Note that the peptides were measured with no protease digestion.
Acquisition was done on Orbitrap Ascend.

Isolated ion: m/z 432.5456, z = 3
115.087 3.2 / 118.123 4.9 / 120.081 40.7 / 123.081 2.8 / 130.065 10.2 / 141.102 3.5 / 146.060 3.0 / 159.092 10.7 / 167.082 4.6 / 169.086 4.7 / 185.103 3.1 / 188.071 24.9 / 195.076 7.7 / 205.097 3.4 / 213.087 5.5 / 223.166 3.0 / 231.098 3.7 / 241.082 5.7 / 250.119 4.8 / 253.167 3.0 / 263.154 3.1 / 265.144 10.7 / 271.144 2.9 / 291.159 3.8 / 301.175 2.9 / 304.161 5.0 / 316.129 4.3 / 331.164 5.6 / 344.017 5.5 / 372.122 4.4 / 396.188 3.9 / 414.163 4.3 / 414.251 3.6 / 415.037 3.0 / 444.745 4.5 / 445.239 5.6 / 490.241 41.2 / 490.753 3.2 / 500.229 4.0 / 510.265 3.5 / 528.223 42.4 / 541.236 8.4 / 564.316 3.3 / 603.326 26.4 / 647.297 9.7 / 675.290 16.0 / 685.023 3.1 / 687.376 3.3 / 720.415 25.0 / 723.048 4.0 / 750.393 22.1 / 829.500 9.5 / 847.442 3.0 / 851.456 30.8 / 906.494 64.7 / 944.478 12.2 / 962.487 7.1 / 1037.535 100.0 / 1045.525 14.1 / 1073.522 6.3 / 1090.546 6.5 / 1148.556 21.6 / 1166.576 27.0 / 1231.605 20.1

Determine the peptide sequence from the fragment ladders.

The precursor sits at m/z 432.5456 with charge 3+, so the neutral mass is 1294.615 Da.

From the C-terminus, the y series, with water plus one proton (19.018) as its origin:
y1 205.097: +186.079 = W
y3 490.241: +285.144 = maybe E + R, or V + W; order not shown
y4 603.326: +113.085 = L/I
y5 750.393: +147.067 = F
y6 906.494: +156.101 = R
y7 1037.535: +131.041 = M
y8 1166.576: +129.041 = E
Final y -> MH+: 129.05 = E

Partial sequence: EEMRFL(285.144 Da)W. Each L may be isoleucine.

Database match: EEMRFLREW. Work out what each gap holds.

Gap 285.144 -> RE (285.144)
Its calculated mass is 1294.613 Da, and the precursor gives 1294.615.

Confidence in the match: firm, 99%
Ion assignments: 120.081 immonium F | 159.092 immonium W | 205.097 y1 | 231.098 a2 | 241.082 b2-H2O | 316.129 y2-H2O | 372.122 b3-H2O | 444.745 y6-H2O++ | 445.239 y6-NH3++ | 490.241 y3 | 510.265 y7-H2O++ | 528.223 b4-H2O | 603.326 y4 | 675.290 b5-H2O | 750.393 y5 | 906.494 y6 | 944.478 b7-H2O | 962.487 b7 | 1037.535 y7 | 1073.522 b8-H2O | 1166.576 y8